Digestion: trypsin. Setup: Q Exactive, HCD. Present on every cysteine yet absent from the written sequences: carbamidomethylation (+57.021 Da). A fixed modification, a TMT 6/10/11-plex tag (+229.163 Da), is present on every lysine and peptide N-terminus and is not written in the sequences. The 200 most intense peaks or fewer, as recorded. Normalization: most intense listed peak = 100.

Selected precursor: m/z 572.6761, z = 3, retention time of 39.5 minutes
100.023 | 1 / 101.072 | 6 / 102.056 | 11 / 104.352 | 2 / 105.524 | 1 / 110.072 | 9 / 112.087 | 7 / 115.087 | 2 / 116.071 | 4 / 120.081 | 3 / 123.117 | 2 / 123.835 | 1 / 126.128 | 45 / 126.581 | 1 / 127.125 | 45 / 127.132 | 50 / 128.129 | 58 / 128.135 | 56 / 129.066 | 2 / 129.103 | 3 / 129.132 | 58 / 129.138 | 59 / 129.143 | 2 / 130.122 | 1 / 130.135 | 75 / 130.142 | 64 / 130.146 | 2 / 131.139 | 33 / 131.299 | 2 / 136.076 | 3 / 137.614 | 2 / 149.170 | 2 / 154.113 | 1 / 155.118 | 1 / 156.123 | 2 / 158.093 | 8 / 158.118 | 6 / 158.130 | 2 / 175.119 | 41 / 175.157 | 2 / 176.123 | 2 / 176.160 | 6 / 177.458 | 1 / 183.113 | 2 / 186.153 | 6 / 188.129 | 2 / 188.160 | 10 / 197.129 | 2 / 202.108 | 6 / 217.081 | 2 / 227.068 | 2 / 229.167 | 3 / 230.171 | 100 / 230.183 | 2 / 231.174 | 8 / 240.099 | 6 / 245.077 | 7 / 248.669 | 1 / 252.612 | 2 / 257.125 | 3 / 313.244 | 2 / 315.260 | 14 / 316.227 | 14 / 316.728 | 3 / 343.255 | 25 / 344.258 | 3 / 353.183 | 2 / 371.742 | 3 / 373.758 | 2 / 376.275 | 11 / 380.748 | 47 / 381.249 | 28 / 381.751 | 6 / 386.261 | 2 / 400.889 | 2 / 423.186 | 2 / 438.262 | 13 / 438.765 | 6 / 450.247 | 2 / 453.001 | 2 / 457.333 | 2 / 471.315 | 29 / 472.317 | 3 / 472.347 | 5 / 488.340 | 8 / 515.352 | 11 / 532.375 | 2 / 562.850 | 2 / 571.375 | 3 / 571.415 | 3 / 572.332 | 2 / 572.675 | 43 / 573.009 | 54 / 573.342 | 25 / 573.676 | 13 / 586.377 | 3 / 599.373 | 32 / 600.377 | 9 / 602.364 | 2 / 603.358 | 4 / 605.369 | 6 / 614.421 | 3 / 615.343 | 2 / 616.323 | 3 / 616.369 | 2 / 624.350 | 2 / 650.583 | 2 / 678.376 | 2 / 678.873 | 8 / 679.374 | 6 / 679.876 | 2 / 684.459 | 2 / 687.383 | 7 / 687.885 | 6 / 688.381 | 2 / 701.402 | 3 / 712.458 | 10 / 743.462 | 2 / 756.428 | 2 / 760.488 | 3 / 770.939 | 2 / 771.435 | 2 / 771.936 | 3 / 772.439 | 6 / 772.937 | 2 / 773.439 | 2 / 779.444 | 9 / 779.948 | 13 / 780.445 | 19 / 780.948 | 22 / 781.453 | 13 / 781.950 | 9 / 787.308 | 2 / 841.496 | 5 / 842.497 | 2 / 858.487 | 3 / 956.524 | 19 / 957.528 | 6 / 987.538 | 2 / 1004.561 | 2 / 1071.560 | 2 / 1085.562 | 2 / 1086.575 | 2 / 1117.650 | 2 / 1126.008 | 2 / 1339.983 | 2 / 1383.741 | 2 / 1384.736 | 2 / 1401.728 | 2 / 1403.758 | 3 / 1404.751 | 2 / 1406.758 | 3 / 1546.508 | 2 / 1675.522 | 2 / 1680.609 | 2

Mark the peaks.
175.119 y1 | 532.375 y2 | 316.227 y3^2 | 760.488 y4 | 380.748 y4^2 | 438.262 y5^2 | 1004.561 y6 | 1117.650 y7 | 687.383 y9^2 | 343.255 b1 | 471.315 b2 | 599.373 b3 | 712.458 b4 | 841.496 b5 | 956.524 b6 | 1085.562 b7 | 158.093 y1-NH3 | 515.352 y2-NH3 | 614.421 y3-NH3 | 743.462 y4-NH3 | 371.742 y4-H2O^2 | 858.487 y5-NH3 | 987.538 y6-NH3 | 678.376 y9-H2O^2 | 678.873 y9-NH3^2 | 315.260 a1 | 684.459 a4 | 572.675 precursor^3 | 217.081 internal ED-CO | 227.068 internal ED-H2O | 245.077 internal ED | 257.125 internal QQ | 457.333 internal VK | 586.377 internal EVK | 701.402 internal DEVK | 101.072 immonium Q | 102.056 immonium E | 112.087 immonium R-NH3 | 230.171 cleaved tag | 126.128 tag reporter | 127.125 tag reporter | 127.132 tag reporter | 128.129 tag reporter | 128.135 tag reporter | 129.132 tag reporter | 129.138 tag reporter | 129.143 tag reporter | 130.135 tag reporter | 130.142 tag reporter | 130.146 tag reporter | 131.139 tag reporter | 176.123 y1 M+1 | 231.174 cleaved tag M+1 | 316.728 y3^2 M+1 | 344.258 b1 M+1 | 381.249 y4^2 M+1 | 381.751 y4^2 M+2 | 438.765 y5^2 M+1 | 472.317 b2 M+1 | 573.009 precursor^3 M+1 | 573.342 precursor^3 M+2 | 573.676 precursor^3 M+3 | 600.377 b3 M+1 | 679.374 y9-NH3^2 M+1 | 679.876 y9-NH3^2 M+2 | 687.885 y9^2 M+1 | 688.381 y9^2 M+2 | 842.497 b5 M+1 | 957.528 b6 M+1

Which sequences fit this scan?
IQQLEDEVKR
Estimated probability: 99%